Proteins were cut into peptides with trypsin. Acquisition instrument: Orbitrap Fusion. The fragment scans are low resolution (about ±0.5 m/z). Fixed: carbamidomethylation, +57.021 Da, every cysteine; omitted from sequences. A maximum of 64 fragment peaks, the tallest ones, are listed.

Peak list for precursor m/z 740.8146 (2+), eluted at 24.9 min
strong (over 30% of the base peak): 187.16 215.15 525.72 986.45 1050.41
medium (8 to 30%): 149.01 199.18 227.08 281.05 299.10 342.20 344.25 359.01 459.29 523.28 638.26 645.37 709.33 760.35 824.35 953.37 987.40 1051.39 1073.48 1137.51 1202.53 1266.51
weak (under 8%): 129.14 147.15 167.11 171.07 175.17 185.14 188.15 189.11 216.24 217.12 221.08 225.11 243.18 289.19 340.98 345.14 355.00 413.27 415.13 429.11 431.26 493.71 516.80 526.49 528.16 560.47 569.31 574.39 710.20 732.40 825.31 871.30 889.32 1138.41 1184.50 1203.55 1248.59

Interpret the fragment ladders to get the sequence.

At charge 2+, a precursor m/z of 740.8146 gives a neutral mass of 1479.615 Da.

The y ions, taken from the C-terminus, build up from water plus a proton (19.018):
y1 175.17: +156.15 = R
y2 289.19: +114.02 = N
y4 523.28: +234.09 = tentatively A + Y, or F + S, or H + P, or M(+15.99) + S, order unknown
y5 638.26: +114.98 = D
y6 709.33: +71.07 = A
y7 824.35: +115.02 = D
y8 953.37: +129.02 = E
y9 1050.41: +97.04 = P
y10 1137.51: +87.10 = S
y11 1266.51: +129.00 = E
MH+ - last y ion: 214.11 = tentatively D + V, or L/I + T, order unknown

In the b series, reading runs from the N-terminus and begins at a proton (1.007):
b2 215.15: +214.14 = tentatively D + V, or L/I + T, order unknown
b3 344.25: +129.10 = E
b4 431.26: +87.01 = S
b5 528.16: +96.90 = P

These steps get as far as [214.14 Da]ESPEDAD[234.09 Da]NR, leaving the gaps open.

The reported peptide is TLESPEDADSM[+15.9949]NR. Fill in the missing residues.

The gap of 214.14 is TL, calculated 214.132.
The gap of 234.09 is SM[+15.9949], calculated 234.067.
Total: 1479.615 Da calculated, 1479.615 Da from the precursor.

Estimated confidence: very high, 99%
Ions assigned: {"y1": 175.17, "a2": 187.16, "b2": 215.15, "y2": 289.19, "b3": 344.25, "b4-H2O": 413.27, "b4": 431.26, "y4": 523.28, "y9 2+": 525.72, "b5": 528.16, "y10 2+": 569.31, "y5": 638.26, "y6": 709.33, "y6 isotope": 710.20, "y7": 824.35, "y8": 953.37, "y9": 1050.41, "y9 isotope": 1051.39, "y10": 1137.51, "y10 isotope": 1138.41, "y11-H2O": 1248.59, "y11": 1266.51}